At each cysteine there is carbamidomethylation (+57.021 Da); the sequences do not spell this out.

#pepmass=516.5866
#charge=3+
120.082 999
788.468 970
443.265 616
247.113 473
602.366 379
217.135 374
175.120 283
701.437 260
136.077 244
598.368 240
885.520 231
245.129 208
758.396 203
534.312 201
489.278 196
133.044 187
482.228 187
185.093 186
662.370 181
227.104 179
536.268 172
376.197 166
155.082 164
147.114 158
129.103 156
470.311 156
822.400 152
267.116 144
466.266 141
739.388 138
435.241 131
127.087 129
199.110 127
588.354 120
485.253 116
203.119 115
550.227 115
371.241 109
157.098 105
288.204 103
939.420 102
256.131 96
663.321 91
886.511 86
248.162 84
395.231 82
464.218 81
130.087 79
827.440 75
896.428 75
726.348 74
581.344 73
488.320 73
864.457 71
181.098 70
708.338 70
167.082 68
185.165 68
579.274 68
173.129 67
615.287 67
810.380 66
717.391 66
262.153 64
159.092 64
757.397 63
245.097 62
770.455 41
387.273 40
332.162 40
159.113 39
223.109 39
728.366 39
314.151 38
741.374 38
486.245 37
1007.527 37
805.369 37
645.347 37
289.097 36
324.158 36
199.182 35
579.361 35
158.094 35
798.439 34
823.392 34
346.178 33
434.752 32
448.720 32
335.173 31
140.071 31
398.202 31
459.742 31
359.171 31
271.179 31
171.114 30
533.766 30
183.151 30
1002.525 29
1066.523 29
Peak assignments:
| m/z | ion |
|---|---|
| 175.120 | y1 +R |
| 288.204 | y2 +L |
| 435.241 | y3 +M(+15.99) |
| 534.312 | y4 +V |
| 662.370 | y5 +Q |
| 822.400 | y6 +C |
| 1066.523 | y8 +PF |
| 533.766 | y8++ |
| 155.082 | b2 +GP |
| 256.131 | b3 +T |
| 482.228 | b5 +PE |
| 726.348 | b7 +PF |
| 158.094 | y1-NH3 |
| 271.179 | y2-NH3 |
| 371.241 | y3-CH4SO |
| 470.311 | y4-CH4SO |
| 598.368 | y5-CH4SO |
| 645.347 | y5-NH3 |
| 805.369 | y6-NH3 |
| 1002.525 | y8-CH4SO |
| 335.173 | b4-H2O |
| 464.218 | b5-H2O |
| 708.338 | b7-H2O |
| 127.087 | a2 |
| 324.158 | int PEP |
| 120.082 | imm(F) |
| 133.044 | imm(C(cam)) |
Match: GPTPEPFCQVM(+15.99)LR
Chance of being right: 0.99
PTMs: oxidation on M11; Chemical formula: C67H106N18O20S2; Share of listed intensity explained: 30%; Cleavages seen: 9 of 12; Order taken from the database: G1-P2, P4-E5, P6-F7

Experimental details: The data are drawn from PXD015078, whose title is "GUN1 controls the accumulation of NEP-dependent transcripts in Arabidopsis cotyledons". Sample source (organism): Arabidopsis thaliana. Experimental condition: strain: Col-0; genotype: wild type; material: seedlings (cotyledons); treatment: lincomycin; time: 6 days after sowing; extract: soluble protein fraction. The protease here was trypsin. MS used: Q Exactive.